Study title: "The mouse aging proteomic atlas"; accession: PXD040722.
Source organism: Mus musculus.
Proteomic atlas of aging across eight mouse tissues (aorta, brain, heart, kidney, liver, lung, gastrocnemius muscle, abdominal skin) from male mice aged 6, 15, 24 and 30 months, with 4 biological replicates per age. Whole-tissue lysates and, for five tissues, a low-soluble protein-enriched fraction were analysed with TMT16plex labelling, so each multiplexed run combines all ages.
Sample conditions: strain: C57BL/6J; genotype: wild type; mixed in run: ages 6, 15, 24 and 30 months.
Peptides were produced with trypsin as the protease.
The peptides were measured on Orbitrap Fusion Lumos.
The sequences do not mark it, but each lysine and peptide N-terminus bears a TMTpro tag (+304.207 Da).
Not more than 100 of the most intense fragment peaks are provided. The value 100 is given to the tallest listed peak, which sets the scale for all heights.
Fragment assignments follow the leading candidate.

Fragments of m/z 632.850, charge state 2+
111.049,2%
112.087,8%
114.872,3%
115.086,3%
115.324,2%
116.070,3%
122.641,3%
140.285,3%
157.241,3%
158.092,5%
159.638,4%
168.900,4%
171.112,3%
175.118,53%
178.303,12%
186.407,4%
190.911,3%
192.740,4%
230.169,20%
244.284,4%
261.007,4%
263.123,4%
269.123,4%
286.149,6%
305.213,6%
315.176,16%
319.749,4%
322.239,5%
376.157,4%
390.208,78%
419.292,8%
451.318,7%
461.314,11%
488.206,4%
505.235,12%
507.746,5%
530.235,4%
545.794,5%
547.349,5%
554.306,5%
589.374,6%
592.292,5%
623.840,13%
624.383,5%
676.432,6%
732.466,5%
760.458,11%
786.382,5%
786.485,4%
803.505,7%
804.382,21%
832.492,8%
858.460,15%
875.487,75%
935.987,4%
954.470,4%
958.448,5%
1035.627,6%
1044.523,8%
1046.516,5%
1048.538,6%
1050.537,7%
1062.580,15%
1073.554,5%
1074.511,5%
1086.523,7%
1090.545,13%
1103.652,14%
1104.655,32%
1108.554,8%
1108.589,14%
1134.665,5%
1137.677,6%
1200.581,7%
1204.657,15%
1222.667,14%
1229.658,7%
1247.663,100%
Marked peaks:
y3 390.208
b5 875.487
y1 175.118
y7 804.382
b5-NH3 858.460
precursor-H2O++ 623.840
y4 505.235
b4 760.458
b1 461.314
imm. R-NH3 112.087
y2-NH3 286.149
intact tag 305.213
y1-NH3 158.092
b7++ 545.794
b7-NH3 1073.554
a4 732.466
y4-NH3 488.206
Rank 1: RGLEDSQR, probability 0.80; else other, probability 0.20
Observed mass: 1263.685 Da